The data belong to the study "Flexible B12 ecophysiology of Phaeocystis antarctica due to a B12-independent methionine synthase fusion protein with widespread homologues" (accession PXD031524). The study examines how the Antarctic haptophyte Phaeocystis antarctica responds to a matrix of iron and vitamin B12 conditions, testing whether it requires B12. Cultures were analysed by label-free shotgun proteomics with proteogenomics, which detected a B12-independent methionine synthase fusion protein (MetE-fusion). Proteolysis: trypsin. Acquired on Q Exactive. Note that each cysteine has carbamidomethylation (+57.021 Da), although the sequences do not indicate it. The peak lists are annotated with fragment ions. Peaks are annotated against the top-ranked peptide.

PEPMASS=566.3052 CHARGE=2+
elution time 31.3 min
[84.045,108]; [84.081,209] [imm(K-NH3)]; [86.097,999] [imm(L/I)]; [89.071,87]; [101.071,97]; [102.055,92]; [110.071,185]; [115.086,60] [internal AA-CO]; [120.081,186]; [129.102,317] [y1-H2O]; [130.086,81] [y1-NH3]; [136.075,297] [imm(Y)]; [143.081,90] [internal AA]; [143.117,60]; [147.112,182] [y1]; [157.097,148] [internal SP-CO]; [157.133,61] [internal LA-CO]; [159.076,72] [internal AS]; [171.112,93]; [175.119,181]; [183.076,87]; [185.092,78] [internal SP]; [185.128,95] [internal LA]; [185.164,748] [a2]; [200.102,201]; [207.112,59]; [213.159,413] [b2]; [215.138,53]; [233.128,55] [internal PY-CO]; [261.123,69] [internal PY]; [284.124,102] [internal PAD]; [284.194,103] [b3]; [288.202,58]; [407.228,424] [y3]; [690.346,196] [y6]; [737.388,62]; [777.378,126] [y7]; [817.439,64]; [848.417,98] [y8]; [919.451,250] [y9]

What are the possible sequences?
#1 VLAASPADPYK 0.99

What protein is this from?
Uncharacterized protein (PANT1444_LOCUS8361, A0A7S0HLR3), residues 35 to 45.

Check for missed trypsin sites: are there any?
None.

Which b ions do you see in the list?
b2 and b3.

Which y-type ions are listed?
y1, y3, y6, y7, y8 and y9.